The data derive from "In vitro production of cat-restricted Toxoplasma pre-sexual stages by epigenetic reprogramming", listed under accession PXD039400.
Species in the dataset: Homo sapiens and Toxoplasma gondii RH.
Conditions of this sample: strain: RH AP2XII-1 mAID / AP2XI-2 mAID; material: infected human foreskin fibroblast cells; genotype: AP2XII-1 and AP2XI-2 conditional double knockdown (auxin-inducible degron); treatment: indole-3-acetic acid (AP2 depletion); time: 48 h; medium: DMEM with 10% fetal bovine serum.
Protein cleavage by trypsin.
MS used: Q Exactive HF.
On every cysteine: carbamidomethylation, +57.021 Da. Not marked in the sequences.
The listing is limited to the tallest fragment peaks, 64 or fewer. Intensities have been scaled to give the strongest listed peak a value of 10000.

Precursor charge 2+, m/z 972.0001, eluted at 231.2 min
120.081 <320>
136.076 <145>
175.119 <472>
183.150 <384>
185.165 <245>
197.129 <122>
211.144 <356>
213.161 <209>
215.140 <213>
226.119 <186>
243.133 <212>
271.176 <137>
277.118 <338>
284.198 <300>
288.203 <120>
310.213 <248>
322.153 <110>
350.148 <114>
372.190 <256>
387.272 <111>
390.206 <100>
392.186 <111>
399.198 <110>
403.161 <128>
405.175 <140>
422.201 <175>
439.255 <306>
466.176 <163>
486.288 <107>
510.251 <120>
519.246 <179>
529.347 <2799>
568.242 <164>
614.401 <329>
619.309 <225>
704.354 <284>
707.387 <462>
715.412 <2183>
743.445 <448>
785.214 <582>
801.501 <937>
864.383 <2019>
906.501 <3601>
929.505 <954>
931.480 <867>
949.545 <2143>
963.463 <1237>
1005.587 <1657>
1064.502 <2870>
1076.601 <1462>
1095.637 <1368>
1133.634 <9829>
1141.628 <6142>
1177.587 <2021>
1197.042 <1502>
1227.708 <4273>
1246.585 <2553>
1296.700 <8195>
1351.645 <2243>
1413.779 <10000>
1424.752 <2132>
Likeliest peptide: ELFEQYGAVYEINVLR
Posterior probability: 99%
Formula: C90H135N21O27
Calculated mass: 1941.9836 Da
Precursor error: +1.0 ppm
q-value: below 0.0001
Organism: Homo sapiens
Precursor neutral mass: 1941.986 Da
Residues the ladder does not order: E1-L2, I12-N13
Assigned peaks:
1133.634  y10
1296.700  y11
906.501  y7
1424.752  y12
1005.587  y8
1076.601  y9
175.119  y1
743.445  y6
614.401  y5
120.081  immonium F
372.190  b3-H2O
215.140  a2
243.133  b2
519.246  b4
568.242  internal FEQY
136.076  immonium Y
405.175  internal FEQ
271.176  y2-NH3
288.203  y2
387.272  y3
392.186  internal VYE
390.206  b3
Likely also present: VLALTFRPLTDADVAALR, charge 2, m/z 971.56; its peaks: b2 213.161, b3 284.198, y5 529.347, y7 715.412, b7 801.501, y9 931.480, y11 1141.628, b11 1227.708, b13 1413.779